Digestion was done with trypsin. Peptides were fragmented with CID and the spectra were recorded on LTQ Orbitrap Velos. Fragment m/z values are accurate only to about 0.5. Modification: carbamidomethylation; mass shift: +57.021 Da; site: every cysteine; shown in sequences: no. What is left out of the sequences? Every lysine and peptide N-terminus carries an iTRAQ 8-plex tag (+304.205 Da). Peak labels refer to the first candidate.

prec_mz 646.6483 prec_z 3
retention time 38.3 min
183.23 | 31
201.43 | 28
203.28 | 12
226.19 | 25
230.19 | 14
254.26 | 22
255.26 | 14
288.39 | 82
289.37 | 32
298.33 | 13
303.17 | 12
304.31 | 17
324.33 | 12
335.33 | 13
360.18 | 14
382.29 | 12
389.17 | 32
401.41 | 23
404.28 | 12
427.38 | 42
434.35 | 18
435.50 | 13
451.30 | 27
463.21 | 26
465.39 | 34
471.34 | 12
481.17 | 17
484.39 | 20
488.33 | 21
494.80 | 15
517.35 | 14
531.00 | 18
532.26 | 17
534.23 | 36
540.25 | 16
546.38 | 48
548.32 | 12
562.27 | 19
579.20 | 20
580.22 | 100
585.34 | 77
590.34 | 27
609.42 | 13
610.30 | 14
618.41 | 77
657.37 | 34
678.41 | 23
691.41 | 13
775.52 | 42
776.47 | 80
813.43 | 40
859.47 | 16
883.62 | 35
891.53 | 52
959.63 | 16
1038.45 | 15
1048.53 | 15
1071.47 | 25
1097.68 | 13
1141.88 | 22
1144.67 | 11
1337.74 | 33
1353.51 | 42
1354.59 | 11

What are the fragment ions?
y2 +LR: 288.39
y4 +EA: 488.33
y5 +P: 585.34
y7 +NN: 813.43
b1 +C: 465.39
b2 +D: 580.22
b4 +PV: 776.47
b5 +D: 891.53
b6 +F: 1038.45
b9 +SNN: 1353.51
y4-NH3: 471.34
b2-H2O: 562.27
b9 M+1: 1354.59

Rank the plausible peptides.
CDPVDFSNNPEALR, very high, 99%

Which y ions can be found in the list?
y2, y4, y5 and y7.